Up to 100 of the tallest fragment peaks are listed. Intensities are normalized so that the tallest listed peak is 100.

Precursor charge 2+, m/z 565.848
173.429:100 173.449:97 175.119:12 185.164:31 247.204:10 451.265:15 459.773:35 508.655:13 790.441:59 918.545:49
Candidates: {"VIKGDTTLKR": "90%"}
Intensity explained: 48%
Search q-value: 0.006
Protein: Recombinase Tn1549-like, CTn2-Orf34 (CD630_04360, Q188M4)
Fragment annotation:
ion	m/z
y(1)	175.119
y(7)	790.441
y(8)	918.545
y(8)²⁺	459.773
y(8)-NH3²⁺	451.265
a(2)	185.164

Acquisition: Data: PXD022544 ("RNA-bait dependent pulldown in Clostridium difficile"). The sample is from Clostridioides difficile 630. Bait RNAs coupled to adaptor-biotin streptavidin Dynabeads M-270; lysate applied, washed, eluted with LDS sample buffer; LC-MS/MS on Orbitrap Fusion. Sample details: strain: 630; material: cell lysate; extract: RNA-bait pull-down eluate (streptavidin beads). Digested with trypsin. Mass spectrometer Orbitrap Fusion, fragmentation HCD.